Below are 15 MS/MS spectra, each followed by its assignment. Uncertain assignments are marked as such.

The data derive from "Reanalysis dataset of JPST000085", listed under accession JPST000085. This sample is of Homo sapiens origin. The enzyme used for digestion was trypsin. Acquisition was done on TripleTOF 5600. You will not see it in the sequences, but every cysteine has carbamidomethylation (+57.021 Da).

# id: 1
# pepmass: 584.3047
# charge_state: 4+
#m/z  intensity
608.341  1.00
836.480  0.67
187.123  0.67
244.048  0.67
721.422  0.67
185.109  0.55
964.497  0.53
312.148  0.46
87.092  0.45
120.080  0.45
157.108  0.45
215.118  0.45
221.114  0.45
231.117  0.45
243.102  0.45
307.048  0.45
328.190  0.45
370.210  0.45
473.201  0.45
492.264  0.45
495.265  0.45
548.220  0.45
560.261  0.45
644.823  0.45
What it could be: {"DVIEQLQTTQTIQDILSNFK": "very likely"}
Elemental formula: C102H168N26O36
Calculated mass: 2333.2115 Da
Mass error: -9.3 ppm
Backbone bonds with an ion: 5 of 19
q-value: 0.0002
Observed mass: 2333.190 Da
Peak labels: 608.341 -> y5; 721.422 -> y6; 964.497 -> y8; 120.080 -> imm F; 328.190 -> b3; 370.210 -> internal QLQ; 495.265 -> y4

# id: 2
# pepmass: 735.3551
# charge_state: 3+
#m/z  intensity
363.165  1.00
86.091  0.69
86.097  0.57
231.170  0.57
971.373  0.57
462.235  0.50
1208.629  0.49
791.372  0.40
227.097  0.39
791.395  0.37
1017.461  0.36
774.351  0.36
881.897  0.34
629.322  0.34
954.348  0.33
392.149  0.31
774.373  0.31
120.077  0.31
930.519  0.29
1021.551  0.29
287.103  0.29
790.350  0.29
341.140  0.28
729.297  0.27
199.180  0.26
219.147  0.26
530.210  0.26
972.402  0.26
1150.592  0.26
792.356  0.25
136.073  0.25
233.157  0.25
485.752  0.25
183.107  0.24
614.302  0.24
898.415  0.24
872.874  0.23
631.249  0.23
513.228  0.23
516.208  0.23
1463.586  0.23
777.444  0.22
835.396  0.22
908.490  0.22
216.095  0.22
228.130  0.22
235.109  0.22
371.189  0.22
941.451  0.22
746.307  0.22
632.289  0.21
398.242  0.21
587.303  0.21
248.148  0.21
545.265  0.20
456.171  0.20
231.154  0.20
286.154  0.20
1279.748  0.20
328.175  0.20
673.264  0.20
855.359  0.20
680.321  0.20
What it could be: {"YAQVTNNPENDGCINAVLLV": "very likely"}
Elemental formula: C94H150N26O33S
Calculated mass: 2203.0579 Da
Mass error: -6.6 ppm
Backbone bonds with an ion: 7 of 19
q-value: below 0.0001
Observed mass: 2203.043 Da
Peak labels: 363.165 -> b3; 86.097 -> imm L/I; 231.170 -> y2; 462.235 -> b4; 791.372 -> b7; 1017.461 -> b9; 774.351 -> b7-NH3; 1463.586 -> b13; 235.109 -> b2; 398.242 -> internal INAV; 545.265 -> b5-H2O; 456.171 -> internal PEND

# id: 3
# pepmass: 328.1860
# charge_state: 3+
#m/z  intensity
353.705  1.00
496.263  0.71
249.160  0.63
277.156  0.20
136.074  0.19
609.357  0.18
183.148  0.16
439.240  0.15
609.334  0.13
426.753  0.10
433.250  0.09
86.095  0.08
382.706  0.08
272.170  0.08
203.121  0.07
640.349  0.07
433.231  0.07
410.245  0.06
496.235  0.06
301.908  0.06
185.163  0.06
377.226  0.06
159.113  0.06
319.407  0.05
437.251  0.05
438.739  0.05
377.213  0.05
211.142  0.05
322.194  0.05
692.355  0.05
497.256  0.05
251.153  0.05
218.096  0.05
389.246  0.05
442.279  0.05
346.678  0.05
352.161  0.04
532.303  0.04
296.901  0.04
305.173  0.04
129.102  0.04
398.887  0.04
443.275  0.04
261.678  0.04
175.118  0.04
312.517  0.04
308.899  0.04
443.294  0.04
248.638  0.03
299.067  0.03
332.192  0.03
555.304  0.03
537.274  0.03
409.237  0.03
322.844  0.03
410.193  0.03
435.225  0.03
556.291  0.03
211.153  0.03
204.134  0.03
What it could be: {"YLPISHPR": "near certain"}
Elemental formula: C46H71N13O11
Calculated mass: 981.5396 Da
Mass error: -3.5 ppm
Backbone bonds with an ion: 7 of 7
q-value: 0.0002
Observed mass: 981.536 Da
Peak labels: 353.705 -> y6++; 496.263 -> y4; 249.160 -> a2; 277.156 -> b2; 136.074 -> imm Y; 609.357 -> y5; 86.095 -> imm L/I; 272.170 -> y2; 410.245 -> y7++; 305.173 -> y5++; 175.118 -> y1; 248.638 -> y4++; 409.237 -> y3

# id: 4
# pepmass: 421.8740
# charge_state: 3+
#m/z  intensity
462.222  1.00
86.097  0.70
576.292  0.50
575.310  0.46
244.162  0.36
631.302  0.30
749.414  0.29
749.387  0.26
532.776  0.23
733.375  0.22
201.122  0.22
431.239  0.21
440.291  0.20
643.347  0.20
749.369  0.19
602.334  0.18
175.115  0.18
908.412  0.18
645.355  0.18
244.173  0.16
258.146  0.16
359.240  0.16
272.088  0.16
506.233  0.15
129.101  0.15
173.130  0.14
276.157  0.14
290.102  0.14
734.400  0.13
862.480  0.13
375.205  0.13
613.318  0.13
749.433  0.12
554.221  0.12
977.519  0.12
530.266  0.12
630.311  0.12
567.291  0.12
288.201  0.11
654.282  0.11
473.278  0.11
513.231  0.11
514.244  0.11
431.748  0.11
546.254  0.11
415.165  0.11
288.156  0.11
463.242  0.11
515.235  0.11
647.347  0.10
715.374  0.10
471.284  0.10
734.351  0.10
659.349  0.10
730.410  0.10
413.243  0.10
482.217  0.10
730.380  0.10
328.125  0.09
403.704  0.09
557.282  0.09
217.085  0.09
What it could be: {"DTQSVSAIGEEK": "very likely"}
Elemental formula: C51H86N14O23
Calculated mass: 1262.5990 Da
Mass error: +0.9 ppm
Backbone bonds with an ion: 5 of 11
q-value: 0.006
Observed mass: 1262.600 Da
Peak labels: 462.222 -> y4; 86.097 -> imm L/I; 575.310 -> y5; 733.375 -> y7; 258.146 -> y2-H2O; 276.157 -> y2; 513.231 -> b5-H2O; 288.156 -> y5++; 715.374 -> y7-H2O; 217.085 -> b2

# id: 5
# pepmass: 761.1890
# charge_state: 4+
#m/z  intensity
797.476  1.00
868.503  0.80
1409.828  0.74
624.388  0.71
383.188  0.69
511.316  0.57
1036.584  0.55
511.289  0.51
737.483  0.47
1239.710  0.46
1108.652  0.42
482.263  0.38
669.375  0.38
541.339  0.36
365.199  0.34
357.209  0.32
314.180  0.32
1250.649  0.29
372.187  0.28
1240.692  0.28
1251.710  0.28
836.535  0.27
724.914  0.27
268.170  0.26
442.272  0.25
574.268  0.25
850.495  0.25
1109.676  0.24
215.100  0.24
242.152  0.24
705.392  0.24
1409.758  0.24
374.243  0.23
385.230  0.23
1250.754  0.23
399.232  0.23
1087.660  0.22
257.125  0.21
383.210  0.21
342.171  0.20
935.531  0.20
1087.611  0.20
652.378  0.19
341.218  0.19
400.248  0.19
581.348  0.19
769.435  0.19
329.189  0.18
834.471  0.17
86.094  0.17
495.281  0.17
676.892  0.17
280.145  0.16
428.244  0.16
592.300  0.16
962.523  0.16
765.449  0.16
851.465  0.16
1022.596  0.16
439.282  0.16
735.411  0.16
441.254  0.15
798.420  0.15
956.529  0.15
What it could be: {"VGVTALQQAPAVDVVAIGLMSGQVIIHNIK": "near certain"}
Elemental formula: C136H233N37O39S
Calculated mass: 3040.7107 Da
Mass error: +5.3 ppm
Backbone bonds with an ion: 16 of 29
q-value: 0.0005
Observed mass: 3040.727 Da
Peak labels: 797.476 -> y15++; 868.503 -> b9; 624.388 -> y5; 511.316 -> y9++; 1036.584 -> b11; 511.289 -> y4; 1239.710 -> y11; 1108.652 -> y10; 482.263 -> internal PAVDV; 669.375 -> y19+++; 541.339 -> b6; 357.209 -> b4; 1250.649 -> b13; 372.187 -> internal SGQV; 836.535 -> y7; 850.495 -> b9-H2O; 242.152 -> internal LQ; 705.392 -> y13++; 374.243 -> y3; 257.125 -> internal QQ; 1087.611 -> y21++; 652.378 -> b7-NH3; 341.218 -> internal QVI; 834.471 -> y24+++; 86.094 -> imm L/I; 676.892 -> y12++; 428.244 -> b5; 851.465 -> b9-NH3

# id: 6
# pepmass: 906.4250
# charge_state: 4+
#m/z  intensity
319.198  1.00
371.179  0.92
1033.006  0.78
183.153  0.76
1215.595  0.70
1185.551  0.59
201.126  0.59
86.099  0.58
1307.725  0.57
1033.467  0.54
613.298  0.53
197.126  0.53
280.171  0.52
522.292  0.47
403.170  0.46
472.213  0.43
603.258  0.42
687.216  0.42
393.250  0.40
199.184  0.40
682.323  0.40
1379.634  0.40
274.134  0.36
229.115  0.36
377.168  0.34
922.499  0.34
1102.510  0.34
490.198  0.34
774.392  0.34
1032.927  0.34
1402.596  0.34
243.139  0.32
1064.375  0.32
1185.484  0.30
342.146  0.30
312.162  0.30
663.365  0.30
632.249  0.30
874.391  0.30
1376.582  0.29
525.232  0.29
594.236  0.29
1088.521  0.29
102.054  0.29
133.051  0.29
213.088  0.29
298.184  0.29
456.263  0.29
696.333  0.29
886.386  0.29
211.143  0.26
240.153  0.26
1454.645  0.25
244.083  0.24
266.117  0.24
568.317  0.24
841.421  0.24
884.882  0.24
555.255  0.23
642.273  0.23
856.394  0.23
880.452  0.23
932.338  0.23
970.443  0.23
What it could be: {"EVTCPICLELLTEPLSLDCGHSFCQACITAK": "toss-up"}
Observed mass: 3621.671 Da
Peak labels: 319.198 -> y3; 371.179 -> internal CPI; 1215.595 -> b10; 1185.551 -> y10; 201.126 -> a2; 86.099 -> imm L/I; 403.170 -> internal CLE; 682.323 -> b6-H2O; 1379.634 -> y12; 229.115 -> b2; 1102.510 -> b9; 490.198 -> b4; 774.392 -> y7-NH3; 312.162 -> b3-H2O; 663.365 -> y6; 102.054 -> a1

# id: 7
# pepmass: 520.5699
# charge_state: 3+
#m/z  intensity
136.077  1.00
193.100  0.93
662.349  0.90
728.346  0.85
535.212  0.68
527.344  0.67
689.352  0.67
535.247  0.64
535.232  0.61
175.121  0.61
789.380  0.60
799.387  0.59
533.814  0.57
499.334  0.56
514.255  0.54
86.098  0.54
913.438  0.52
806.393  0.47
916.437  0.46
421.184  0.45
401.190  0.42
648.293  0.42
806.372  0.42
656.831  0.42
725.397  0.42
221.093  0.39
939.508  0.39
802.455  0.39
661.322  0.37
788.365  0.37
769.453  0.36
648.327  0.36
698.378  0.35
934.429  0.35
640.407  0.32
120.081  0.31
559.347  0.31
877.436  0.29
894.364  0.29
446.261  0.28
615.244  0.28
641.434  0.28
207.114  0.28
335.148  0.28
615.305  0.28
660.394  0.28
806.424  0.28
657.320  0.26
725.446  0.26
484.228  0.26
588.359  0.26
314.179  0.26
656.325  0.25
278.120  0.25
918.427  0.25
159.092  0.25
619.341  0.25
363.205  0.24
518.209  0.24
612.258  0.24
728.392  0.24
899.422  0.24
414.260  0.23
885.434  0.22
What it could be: {"GYGYGQGAGTLNMDR": "near certain"}
Elemental formula: C65H98N20O23S
Calculated mass: 1558.6834 Da
Mass error: +2.8 ppm
Backbone bonds with an ion: 9 of 14
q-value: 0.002
Observed mass: 1558.688 Da
Peak labels: 136.077 -> imm Y; 193.100 -> a2; 535.232 -> y4; 175.121 -> y1; 86.098 -> imm L/I; 806.393 -> y7; 916.437 -> y9-H2O; 421.184 -> y3; 221.093 -> b2; 788.365 -> y7-H2O; 648.327 -> y5; 934.429 -> y9; 877.436 -> y8; 894.364 -> b10-H2O; 278.120 -> b3; 518.209 -> y4-NH3

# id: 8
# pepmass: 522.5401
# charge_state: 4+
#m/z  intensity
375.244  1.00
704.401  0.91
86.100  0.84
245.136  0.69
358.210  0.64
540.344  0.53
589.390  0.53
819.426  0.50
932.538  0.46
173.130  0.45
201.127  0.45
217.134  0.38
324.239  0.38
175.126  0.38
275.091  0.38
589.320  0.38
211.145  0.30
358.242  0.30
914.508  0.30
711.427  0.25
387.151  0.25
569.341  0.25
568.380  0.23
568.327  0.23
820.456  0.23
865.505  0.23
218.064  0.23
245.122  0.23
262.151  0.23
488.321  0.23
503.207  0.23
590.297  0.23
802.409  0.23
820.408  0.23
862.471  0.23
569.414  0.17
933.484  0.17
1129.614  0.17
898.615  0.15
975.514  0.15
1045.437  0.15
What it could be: {"TVPFLPLLGGCIDDTILSR": "very likely"}
Elemental formula: C94H155N23O28S
Calculated mass: 2086.1133 Da
Mass error: +8.6 ppm
Backbone bonds with an ion: 6 of 18
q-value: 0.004
Observed mass: 2086.131 Da
Peak labels: 375.244 -> y3; 704.401 -> y6; 358.210 -> y3-NH3; 819.426 -> y7; 173.130 -> a2; 201.127 -> b2; 914.508 -> y8-H2O; 245.122 -> y2-NH3; 262.151 -> y2; 488.321 -> y4; 802.409 -> y7-NH3

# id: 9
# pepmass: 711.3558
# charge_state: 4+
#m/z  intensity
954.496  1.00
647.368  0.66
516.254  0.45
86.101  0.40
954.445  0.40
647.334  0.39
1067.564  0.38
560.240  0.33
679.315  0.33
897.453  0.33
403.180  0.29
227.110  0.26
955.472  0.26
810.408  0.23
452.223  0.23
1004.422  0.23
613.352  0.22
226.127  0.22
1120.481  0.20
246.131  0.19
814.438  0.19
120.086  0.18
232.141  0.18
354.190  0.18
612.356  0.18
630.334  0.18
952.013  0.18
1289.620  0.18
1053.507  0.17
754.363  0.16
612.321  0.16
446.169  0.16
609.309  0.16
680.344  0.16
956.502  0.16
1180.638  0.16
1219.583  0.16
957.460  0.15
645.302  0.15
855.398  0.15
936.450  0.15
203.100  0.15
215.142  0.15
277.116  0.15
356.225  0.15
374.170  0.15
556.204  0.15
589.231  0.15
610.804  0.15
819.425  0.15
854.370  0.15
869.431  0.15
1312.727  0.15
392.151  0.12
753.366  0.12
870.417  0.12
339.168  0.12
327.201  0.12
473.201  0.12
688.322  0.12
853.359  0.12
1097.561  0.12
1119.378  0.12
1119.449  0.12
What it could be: {"CLEIYPQQADAMELLLGSYPEFVR": "very likely"}
Elemental formula: C128H196N30O39S2
Calculated mass: 2841.3717 Da
Mass error: +7.9 ppm
Backbone bonds with an ion: 7 of 23
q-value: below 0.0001
Observed mass: 2841.394 Da
Peak labels: 647.368 -> y11++; 516.254 -> b4; 1067.564 -> y9; 679.315 -> b5; 897.453 -> y7; 810.408 -> y6; 246.131 -> a2; 630.334 -> y5-NH3; 1180.638 -> y10; 936.450 -> y8-H2O

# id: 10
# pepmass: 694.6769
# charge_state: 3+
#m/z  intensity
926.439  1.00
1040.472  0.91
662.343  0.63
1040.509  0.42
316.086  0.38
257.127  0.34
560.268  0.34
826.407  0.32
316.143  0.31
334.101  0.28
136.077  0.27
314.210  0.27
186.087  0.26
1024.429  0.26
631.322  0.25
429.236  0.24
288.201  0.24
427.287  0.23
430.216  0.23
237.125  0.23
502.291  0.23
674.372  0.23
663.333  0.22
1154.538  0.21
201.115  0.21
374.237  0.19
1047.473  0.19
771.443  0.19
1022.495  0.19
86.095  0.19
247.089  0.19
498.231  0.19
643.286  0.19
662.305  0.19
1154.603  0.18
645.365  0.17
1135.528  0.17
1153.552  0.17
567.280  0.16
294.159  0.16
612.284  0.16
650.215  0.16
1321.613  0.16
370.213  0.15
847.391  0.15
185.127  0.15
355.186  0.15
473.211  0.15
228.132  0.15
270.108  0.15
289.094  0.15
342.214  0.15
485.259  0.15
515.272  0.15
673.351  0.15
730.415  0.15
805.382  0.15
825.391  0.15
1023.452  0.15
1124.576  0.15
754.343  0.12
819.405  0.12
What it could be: {"MDSLLIAGQINTYCQNIK": "near certain"}
Elemental formula: C89H148N24O29S2
Calculated mass: 2081.0285 Da
Mass error: -9.4 ppm
Backbone bonds with an ion: 9 of 17
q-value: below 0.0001
Observed mass: 2081.009 Da
Peak labels: 926.439 -> y7; 1040.472 -> y8; 560.268 -> b5; 334.101 -> b3; 136.077 -> imm Y; 427.287 -> internal SLLI; 502.291 -> y4; 374.237 -> y3; 86.095 -> imm L/I; 1135.528 -> y9-H2O; 1153.552 -> y9; 1321.613 -> y11-NH3; 485.259 -> y4-NH3; 673.351 -> b6; 825.391 -> y6; 1023.452 -> y8-NH3

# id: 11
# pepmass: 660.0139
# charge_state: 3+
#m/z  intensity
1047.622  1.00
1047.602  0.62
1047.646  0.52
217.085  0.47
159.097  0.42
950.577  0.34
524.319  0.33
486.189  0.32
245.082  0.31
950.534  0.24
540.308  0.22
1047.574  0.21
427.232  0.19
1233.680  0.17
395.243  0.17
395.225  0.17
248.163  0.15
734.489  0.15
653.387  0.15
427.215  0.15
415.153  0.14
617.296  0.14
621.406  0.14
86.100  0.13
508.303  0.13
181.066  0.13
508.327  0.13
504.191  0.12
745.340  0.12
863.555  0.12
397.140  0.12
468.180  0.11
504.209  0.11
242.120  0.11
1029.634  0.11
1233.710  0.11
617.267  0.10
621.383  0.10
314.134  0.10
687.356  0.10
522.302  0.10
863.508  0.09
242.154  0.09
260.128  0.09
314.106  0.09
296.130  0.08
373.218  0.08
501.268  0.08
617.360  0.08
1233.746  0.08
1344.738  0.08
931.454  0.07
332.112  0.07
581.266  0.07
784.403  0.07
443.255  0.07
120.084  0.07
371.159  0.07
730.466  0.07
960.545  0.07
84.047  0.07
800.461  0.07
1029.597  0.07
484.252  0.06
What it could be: {"DESTALQWPSELLIFTK": "near certain"}
Elemental formula: C91H140N20O29
Calculated mass: 1977.0095 Da
Mass error: +5.2 ppm
Backbone bonds with an ion: 12 of 16
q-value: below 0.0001
Observed mass: 1977.020 Da
Peak labels: 1047.602 -> y9; 217.085 -> a2; 486.189 -> b5-H2O; 245.082 -> b2; 1233.680 -> y10; 395.225 -> y3; 248.163 -> y2; 734.489 -> y6; 653.387 -> internal PSELLI; 427.215 -> internal PSEL; 415.153 -> b4-H2O; 621.406 -> y5; 508.303 -> y4; 504.191 -> b5; 745.340 -> b7; 617.267 -> b6; 314.134 -> internal PSE; 863.508 -> y7; 1344.738 -> y11-NH3; 332.112 -> b3; 1029.597 -> y9-H2O

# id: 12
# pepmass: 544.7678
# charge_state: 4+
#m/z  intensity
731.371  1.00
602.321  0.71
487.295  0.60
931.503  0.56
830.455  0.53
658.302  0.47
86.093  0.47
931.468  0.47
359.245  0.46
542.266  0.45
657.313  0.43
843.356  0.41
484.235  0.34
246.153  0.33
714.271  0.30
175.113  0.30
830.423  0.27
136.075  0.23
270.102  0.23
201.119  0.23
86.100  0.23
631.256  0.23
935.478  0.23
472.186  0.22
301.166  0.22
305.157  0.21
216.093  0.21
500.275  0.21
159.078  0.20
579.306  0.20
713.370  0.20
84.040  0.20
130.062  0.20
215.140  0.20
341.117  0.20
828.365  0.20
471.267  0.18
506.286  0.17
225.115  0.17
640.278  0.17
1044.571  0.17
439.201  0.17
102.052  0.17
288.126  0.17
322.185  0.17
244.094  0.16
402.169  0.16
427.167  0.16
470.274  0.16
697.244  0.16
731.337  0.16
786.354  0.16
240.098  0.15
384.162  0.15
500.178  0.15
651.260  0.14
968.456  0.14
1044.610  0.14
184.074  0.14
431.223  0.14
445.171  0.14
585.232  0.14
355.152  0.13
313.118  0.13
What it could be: {"WNTDNTLGTEITVEDQLAR": "near certain"}
Elemental formula: C92H146N26O35
Calculated mass: 2175.0444 Da
Mass error: -1.1 ppm
Backbone bonds with an ion: 10 of 18
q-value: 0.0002
Observed mass: 2175.042 Da
Peak labels: 731.371 -> y6; 602.321 -> y5; 487.295 -> y4; 931.468 -> y8; 359.245 -> y3; 246.153 -> y2; 714.271 -> b6-H2O; 830.423 -> y7; 631.256 -> b5; 713.370 -> y6-H2O; 828.365 -> b7-NH3; 1044.571 -> y9; 402.169 -> b3; 470.274 -> y4-NH3; 384.162 -> b3-H2O; 500.178 -> b4-NH3

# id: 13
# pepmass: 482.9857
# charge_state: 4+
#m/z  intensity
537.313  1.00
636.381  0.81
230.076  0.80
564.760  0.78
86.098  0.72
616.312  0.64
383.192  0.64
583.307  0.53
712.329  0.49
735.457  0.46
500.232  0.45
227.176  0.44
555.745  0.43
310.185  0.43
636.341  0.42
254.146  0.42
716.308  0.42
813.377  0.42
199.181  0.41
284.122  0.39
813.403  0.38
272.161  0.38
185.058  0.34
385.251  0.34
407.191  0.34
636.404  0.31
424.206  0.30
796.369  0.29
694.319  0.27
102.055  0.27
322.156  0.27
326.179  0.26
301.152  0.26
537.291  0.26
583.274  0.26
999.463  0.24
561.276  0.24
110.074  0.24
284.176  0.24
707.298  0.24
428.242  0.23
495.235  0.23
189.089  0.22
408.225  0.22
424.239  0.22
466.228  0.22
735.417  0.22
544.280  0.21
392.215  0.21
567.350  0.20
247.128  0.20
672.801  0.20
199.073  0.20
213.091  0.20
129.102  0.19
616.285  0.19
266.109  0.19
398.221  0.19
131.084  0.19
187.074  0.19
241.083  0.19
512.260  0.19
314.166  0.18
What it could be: {"GTILISSEEGETEANNHK": "near certain"}
Elemental formula: C79H129N23O33
Calculated mass: 1927.9123 Da
Mass error: +0.7 ppm
Backbone bonds with an ion: 12 of 17
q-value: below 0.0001
Observed mass: 1927.914 Da
Peak labels: 564.760 -> y10++; 86.098 -> imm L/I; 583.307 -> y5; 712.329 -> y6; 500.232 -> y9++; 555.745 -> y10-H2O++; 254.146 -> b3-H2O; 716.308 -> y13++; 813.377 -> y7; 272.161 -> b3; 385.251 -> b4; 407.191 -> y7++; 796.369 -> y7-NH3; 694.319 -> y6-H2O; 102.055 -> imm E; 999.463 -> y9; 110.074 -> imm H; 284.176 -> y2; 707.298 -> y13-H2O++; 495.235 -> y4-NH3; 567.350 -> b6-H2O; 672.801 -> y12++; 129.102 -> y1-H2O; 398.221 -> y3; 131.084 -> a2; 512.260 -> y4

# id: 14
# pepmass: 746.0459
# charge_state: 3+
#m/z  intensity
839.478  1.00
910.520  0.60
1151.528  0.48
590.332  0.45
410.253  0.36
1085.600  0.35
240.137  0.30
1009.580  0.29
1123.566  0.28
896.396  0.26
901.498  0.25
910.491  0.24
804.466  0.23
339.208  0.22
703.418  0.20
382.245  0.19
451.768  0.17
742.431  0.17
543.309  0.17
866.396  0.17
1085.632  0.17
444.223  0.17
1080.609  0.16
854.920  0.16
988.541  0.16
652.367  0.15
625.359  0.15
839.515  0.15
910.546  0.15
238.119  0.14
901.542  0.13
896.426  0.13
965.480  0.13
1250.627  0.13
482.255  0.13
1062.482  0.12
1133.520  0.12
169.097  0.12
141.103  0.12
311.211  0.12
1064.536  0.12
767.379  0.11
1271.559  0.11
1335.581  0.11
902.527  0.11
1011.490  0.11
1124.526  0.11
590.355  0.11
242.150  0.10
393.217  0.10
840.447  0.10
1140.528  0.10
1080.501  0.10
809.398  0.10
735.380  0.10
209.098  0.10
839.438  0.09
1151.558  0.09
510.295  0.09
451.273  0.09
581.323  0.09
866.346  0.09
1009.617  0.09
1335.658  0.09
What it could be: {"EASRPPEEPSAPSPTLPAQFK": "near certain"}
Elemental formula: C99H154N26O33
Calculated mass: 2235.1172 Da
Mass error: -0.6 ppm
Backbone bonds with an ion: 10 of 20
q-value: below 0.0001
Observed mass: 2235.116 Da
Peak labels: 1151.528 -> b11; 590.332 -> y5; 1085.600 -> y10; 896.396 -> b8; 901.498 -> y8; 804.466 -> y7; 703.418 -> y6; 543.309 -> y10++; 444.223 -> b4; 988.541 -> y9; 1062.482 -> b10-H2O; 1133.520 -> b11-H2O; 767.379 -> b7; 1080.501 -> b10; 735.380 -> y14++; 839.438 -> y16-H2O++

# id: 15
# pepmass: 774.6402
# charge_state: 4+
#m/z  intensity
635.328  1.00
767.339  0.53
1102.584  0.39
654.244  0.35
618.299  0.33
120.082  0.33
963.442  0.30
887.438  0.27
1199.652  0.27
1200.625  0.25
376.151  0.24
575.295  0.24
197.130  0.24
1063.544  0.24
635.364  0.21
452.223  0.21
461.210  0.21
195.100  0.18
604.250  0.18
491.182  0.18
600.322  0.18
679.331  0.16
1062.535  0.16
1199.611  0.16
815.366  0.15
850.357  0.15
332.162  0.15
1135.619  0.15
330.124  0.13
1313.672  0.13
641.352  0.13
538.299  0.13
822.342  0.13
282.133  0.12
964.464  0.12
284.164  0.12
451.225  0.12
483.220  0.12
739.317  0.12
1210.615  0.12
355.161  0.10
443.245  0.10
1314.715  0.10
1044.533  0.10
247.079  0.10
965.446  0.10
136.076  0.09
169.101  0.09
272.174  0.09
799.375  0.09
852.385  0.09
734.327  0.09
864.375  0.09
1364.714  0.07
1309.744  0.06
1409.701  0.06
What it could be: {"IPYDDYPVVFLPAYENPPAWIPPHER": "very likely"}
Elemental formula: C150H207N33O39
Calculated mass: 3094.5229 Da
Mass error: +2.8 ppm
Backbone bonds with an ion: 10 of 25
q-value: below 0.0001
Observed mass: 3094.532 Da
Peak labels: 635.328 -> y5; 767.339 -> b6; 1102.584 -> y9; 654.244 -> internal PYDDY; 618.299 -> y5-NH3; 120.082 -> imm F; 963.442 -> b8; 887.438 -> y15++; 1199.652 -> y10; 376.151 -> internal PYD; 197.130 -> internal PV; 604.250 -> b5; 491.182 -> internal PYDD; 600.322 -> y10++; 1062.535 -> b9; 332.162 -> internal PAY; 1313.672 -> y11; 136.076 -> imm Y; 864.375 -> b7